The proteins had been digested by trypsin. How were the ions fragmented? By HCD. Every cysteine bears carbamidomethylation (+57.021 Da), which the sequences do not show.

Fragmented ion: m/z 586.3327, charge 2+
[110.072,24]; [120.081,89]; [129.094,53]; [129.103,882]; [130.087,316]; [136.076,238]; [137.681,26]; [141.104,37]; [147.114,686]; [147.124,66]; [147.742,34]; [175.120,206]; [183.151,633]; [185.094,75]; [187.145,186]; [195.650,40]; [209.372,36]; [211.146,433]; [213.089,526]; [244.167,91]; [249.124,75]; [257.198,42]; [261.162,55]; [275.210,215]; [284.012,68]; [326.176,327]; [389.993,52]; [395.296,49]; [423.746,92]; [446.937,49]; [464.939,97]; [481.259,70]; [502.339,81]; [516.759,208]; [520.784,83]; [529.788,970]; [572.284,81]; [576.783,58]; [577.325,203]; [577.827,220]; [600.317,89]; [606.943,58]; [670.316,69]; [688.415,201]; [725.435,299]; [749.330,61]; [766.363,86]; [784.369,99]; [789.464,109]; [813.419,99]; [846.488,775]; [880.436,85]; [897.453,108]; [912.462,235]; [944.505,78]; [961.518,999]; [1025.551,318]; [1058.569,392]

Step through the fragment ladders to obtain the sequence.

From precursor m/z 586.3327 and charge 2+, the neutral mass comes to 1170.651 Da.

y series, reading in from the C-terminus, initial value water plus a proton (19.018):
y1 147.114: +128.096 = K
y2 275.210: +128.096 = K
y4 502.339: +227.129 = tentatively A + R, or L/I + N, or Q + V, order unknown
y5 688.415: +186.076 = W
y6 789.464: +101.049 = T
y7 846.488: +57.024 = G
y8 961.518: +115.030 = D
y9 1058.569: +97.051 = P
Spacing between the final y ion and MH+: 113.09 = L/I

Reading from the N-terminal end, the b series starts at a proton (1.007):
b2 211.146: +210.139 = tentatively L/I + P, order unknown
b3 326.176: +115.030 = D
b ion 670.316: +344.140 = an unassigned stretch
b ion 784.369: +114.053 = N
b ion 897.453: +113.084 = L/I
b ion 1025.551: +128.098 = K
From the last b ion up to MH+ less water: 128.10 = K

The matching peptide is LPDGTWNLKK; 1170.640 Da is its calculated mass. The ladders do not distinguish L from I.

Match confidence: very strong, 99%
Fragment assignments: 961.518 = y_8, 529.788 = y_9(2+), 129.103 = y_1-H2O, 846.488 = y_7, 147.114 = y_1, 183.151 = a_2, 213.089 = int PD, 211.146 = b_2, 1058.569 = y_9, 326.176 = b_3, 1025.551 = b_9, 130.087 = y_1-NH3, 577.827 = precursor-H2O(2+) isotope, 275.210 = y_2, 577.325 = precursor-H2O(2+), 688.415 = y_5, 789.464 = y_6, 897.453 = b_8, 784.369 = b_7, 423.746 = y_7(2+), 766.363 = b_7-H2O, 880.436 = b_8-NH3, 520.784 = y_9-H2O(2+), 502.339 = y_4, 185.094 = int PD-CO, 481.259 = y_8(2+), 670.316 = b_6, 257.198 = y_2-H2O